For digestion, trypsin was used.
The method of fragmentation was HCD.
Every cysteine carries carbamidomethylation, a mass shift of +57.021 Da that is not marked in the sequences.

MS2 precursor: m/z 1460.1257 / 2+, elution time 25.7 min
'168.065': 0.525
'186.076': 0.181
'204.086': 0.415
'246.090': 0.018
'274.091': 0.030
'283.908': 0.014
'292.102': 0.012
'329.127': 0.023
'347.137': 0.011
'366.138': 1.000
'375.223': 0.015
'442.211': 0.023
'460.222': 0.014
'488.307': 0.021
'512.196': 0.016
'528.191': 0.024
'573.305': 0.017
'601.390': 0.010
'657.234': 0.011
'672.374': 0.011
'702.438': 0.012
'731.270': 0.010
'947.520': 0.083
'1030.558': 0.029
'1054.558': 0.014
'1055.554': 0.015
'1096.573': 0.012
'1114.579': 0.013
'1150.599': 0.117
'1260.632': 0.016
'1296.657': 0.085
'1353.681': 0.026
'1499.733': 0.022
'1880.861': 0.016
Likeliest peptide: NMTLLVEK carrying about 1972 Da of N-glycan of unsettled composition
Conf.: 0.90
Precursor neutral mass: 2918.237 Da
Annotation: HexNAc-2H2O oxonium (168.065), HexNAc-H2O oxonium (186.076), HexNAc oxonium (204.086), b2+ (246.090), b3-H2O+ (329.127), b3+ (347.137), HexHexNAc oxonium (366.138), y3+ (375.223), b4-H2O+ (442.211), b4+ (460.222), y4+ (488.307), HexHexNAcFuc oxonium (512.196), Hex2HexNAc oxonium (528.191), b5+ (573.305), y5+ (601.390), b6+ (672.374), y6+ (702.438), Y0+ (947.520), Y1+ (1150.599), Y1+Fuc+ (1296.657), Y2+ (1353.681), Y2+Fuc+ (1499.733)